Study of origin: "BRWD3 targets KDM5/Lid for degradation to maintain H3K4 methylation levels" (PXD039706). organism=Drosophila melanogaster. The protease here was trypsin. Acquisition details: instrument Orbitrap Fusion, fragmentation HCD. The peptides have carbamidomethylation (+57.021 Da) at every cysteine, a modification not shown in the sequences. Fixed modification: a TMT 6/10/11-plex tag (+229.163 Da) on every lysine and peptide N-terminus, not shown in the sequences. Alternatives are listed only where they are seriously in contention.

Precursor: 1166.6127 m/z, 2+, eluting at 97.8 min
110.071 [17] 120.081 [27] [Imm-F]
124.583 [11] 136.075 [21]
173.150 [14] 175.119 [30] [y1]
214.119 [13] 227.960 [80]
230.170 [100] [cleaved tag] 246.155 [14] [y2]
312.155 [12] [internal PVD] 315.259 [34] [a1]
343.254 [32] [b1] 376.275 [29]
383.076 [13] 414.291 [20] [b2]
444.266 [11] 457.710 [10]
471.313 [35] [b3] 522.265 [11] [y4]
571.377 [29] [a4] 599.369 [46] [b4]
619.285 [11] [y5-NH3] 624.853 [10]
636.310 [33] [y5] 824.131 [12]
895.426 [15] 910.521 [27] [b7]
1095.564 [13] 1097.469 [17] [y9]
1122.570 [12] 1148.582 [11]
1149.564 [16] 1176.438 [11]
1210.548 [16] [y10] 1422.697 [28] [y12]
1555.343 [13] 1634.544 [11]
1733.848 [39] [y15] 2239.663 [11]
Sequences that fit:
#1 IAGQPVDLVLSCVDNFEAR | 99%
Theoretical neutral mass: 2331.2096 Da
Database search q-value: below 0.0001
Source protein: Ubiquitin-like modifier-activating enzyme 5 (Uba5, Q9VYY3)
Residues: 170-188
Protein's organism: Drosophila melanogaster
Observed mass: 2331.211 Da